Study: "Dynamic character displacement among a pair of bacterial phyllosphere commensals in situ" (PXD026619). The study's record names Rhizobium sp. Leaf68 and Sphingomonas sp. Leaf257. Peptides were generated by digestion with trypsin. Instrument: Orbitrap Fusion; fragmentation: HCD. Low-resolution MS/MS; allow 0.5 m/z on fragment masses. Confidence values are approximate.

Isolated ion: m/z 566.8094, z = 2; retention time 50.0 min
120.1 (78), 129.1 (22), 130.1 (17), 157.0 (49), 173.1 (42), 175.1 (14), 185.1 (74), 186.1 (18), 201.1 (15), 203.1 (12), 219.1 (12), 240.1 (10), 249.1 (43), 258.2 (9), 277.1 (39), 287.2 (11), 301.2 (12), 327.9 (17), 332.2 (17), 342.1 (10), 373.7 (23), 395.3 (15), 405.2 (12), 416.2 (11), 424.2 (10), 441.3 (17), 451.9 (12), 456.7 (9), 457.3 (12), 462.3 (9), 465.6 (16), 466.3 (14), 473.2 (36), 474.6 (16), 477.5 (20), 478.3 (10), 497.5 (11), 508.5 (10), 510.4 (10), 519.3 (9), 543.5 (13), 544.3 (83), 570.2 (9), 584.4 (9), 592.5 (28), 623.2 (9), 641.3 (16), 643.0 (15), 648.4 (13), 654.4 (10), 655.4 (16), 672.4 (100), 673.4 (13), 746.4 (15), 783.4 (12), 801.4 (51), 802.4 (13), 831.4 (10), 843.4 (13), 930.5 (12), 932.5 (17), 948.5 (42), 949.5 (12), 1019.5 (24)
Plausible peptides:
1. LAFEQANRIA, 0.99
Elemental formula: C50H81N15O15; Monoisotopic mass: 1131.6037 Da; Mass error: +0.5 ppm; Bonds covered: 7 of 9; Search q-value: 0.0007
Fragment annotation:
m/z 672.4: y6
m/z 544.3: y5
m/z 120.1: F immonium
m/z 185.1: b2
m/z 801.4: y7
m/z 157.0: a2
m/z 948.5: y8
m/z 473.2: y4
m/z 1019.5: y9
m/z 332.2: b3
m/z 655.4: y6-NH3
m/z 746.4: a7
m/z 802.4: y7 13C
m/z 673.4: y6 13C
m/z 783.4: y7-H2O
m/z 930.5: b8
m/z 949.5: y8 13C
m/z 203.1: y2
m/z 510.4: y9++